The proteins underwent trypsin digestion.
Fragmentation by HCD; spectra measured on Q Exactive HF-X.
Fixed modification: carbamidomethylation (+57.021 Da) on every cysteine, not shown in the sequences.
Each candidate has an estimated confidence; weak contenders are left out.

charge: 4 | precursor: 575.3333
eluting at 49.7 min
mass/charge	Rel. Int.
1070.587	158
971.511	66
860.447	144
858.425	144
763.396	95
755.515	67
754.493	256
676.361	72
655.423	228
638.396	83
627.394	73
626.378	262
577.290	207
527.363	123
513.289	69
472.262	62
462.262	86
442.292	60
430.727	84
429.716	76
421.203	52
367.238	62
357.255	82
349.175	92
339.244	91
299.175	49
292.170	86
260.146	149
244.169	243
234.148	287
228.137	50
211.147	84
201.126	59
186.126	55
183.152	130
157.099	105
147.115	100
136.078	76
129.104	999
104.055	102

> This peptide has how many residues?
The peptide has 21 residues.

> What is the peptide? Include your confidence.
1. GVMKPIPTLYKPLPSVDIDSK - 99%

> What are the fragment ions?
104.055: immonium M
129.104: a2
136.078: immonium Y
147.115: y1
157.099: b2
183.152: int PI-CO
211.147: int PI
234.148: y2
260.146: a3
292.170: int YK
339.244: int KPI
349.175: y3
430.727: y8^2
462.262: y4
513.289: b5
577.290: y5
626.378: b6
676.361: y6
763.396: y7
860.447: y8
1070.587: y10
Probable co-eluting peptide: MKELNQNIVQGILPK (3+), giving y2 244.169, y3 357.255, y5 527.363, y6 655.423, y7 754.493, b7 858.425, b8 971.511